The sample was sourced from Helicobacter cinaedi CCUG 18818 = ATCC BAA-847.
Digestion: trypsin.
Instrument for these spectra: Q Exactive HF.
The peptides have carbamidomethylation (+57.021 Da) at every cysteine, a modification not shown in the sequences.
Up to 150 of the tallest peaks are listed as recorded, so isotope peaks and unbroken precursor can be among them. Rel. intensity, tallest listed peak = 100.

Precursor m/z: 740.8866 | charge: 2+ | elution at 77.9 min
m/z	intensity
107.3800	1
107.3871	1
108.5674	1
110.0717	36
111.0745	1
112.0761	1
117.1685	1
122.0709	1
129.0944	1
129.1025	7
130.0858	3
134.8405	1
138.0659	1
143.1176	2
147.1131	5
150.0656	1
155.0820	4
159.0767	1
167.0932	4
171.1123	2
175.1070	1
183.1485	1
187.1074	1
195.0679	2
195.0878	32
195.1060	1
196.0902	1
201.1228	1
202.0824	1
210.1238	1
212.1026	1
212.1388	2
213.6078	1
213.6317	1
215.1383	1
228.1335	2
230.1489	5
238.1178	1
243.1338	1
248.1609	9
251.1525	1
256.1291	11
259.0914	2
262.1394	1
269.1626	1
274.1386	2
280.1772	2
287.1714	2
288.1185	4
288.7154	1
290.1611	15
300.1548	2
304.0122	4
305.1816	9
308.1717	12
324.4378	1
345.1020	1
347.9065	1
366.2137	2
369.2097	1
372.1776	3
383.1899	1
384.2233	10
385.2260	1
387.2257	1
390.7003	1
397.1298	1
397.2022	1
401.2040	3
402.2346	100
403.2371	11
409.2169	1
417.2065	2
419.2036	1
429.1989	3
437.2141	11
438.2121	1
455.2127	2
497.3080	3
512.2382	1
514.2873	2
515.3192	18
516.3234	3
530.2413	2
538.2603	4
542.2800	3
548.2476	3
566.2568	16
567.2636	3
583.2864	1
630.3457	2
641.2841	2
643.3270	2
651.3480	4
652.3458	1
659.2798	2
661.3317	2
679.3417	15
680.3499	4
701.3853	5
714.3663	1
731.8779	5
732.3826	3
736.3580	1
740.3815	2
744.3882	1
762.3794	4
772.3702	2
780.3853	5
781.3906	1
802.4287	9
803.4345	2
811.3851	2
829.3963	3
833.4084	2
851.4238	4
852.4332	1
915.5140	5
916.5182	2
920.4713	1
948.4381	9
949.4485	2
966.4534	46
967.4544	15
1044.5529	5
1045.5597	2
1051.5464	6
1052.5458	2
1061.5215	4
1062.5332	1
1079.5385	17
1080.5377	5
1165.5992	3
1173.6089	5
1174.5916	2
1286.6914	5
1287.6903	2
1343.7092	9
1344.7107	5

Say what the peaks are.
147.1131	y1 +K
248.1609	y2 +T
305.1816	y3 +G
402.2346	y4 +P
515.3192	y5 +I
630.3457	y6 +D
701.3853	y7 +A
802.4287	y8 +T
915.5140	y9 +I
1044.5529	y10 +E
1173.6089	y11 +E
1286.6914	y12 +L
1343.7092	y13 +G
195.0878	b2 +HG
308.1717	b3 +L
437.2141	b4 +E
566.2568	b5 +E
679.3417	b6 +I
780.3853	b7 +T
390.7003	b7²⁺
851.4238	b8 +A
966.4534	b9 +D
1079.5385	b10 +I
129.1025	y1-H2O
130.0858	y1-NH3
230.1489	y2-H2O
287.1714	y3-H2O
384.2233	y4-H2O
497.3080	y5-H2O
290.1611	b3-H2O
419.2036	b4-H2O
548.2476	b5-H2O
661.3317	b6-H2O
762.3794	b7-H2O
833.4084	b8-H2O
948.4381	b9-H2O
1061.5215	b10-H2O
167.0932	a2
280.1772	a3
409.2169	a4
538.2603	a5
651.3480	a6
1051.5464	a10
731.8779	precursor-H2O²⁺
143.1176	internal GL-CO
155.0820	internal PG
159.0767	internal GT
171.1123	internal GL
215.1383	internal IT
238.1178	internal PGT-H2O
243.1338	internal LE
256.1291	internal PGT
259.0914	internal EE
288.1185	internal TAD
300.1548	internal GLE
372.1776	internal LEE
383.1899	internal DIPG
401.2040	internal ITAD
429.1989	internal GLEE
110.0717	imm(H)
111.0745	imm(H) isotope
196.0902	b2 isotope
385.2260	y4-H2O isotope
403.2371	y4 isotope
516.3234	y5 isotope
567.2636	b5 isotope
652.3458	a6 isotope
680.3499	b6 isotope
732.3826	precursor-H2O²⁺ isotope
781.3906	b7 isotope
803.4345	y8 isotope
852.4332	b8 isotope
916.5182	y9 isotope
949.4485	b9-H2O isotope
967.4544	b9 isotope
1045.5597	y10 isotope
1052.5458	a10 isotope
1062.5332	b10-H2O isotope
1080.5377	b10 isotope
1287.6903	y12 isotope
1344.7107	y13 isotope

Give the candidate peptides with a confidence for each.
HGLEEITADIPGTK (99%)